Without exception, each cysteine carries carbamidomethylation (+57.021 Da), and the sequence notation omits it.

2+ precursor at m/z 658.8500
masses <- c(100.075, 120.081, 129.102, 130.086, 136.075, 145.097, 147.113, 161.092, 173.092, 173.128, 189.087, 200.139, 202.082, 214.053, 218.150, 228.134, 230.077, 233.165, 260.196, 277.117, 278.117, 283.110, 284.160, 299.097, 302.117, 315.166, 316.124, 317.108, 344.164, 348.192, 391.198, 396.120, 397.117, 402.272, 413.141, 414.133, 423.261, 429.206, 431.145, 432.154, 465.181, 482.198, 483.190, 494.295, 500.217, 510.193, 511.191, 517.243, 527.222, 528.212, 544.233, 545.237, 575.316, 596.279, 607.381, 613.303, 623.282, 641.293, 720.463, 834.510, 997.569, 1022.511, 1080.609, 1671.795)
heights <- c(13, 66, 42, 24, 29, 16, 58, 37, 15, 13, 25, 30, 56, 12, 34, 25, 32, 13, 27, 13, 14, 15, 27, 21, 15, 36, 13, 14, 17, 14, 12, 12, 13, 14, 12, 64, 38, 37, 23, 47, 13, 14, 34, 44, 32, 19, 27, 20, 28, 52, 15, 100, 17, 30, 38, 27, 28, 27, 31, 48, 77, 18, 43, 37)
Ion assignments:
147.113 y1
260.196 y2
423.261 y3
494.295 y4
607.381 y5
720.463 y6
834.510 y7
997.569 y8
173.092 b2
483.190 b4
129.102 y1-H2O
130.086 y1-NH3
1080.609 y9-CH4SO
302.117 b3-H2O
465.181 b4-H2O
145.097 a2
348.192 int LAY
391.198 int YNL
136.075 Y immonium
Sequence: ATM[Oxidation]YNLLAYIK
Assignment confidence: 99%
Mods: oxidation on M3
Calculated mass: 1315.6846 Da
Precursor mass error: +0.6 ppm
Matched intensity: 33%
Cleavages seen: 9 of 10
Precursor neutral mass: 1315.685 Da
Residues whose order the peaks leave open: A1-T2

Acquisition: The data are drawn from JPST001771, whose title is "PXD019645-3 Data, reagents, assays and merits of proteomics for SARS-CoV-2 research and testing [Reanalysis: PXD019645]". Experimental condition: material: cells. Peptides were generated by digestion with trypsin. Run on Orbitrap Fusion Lumos.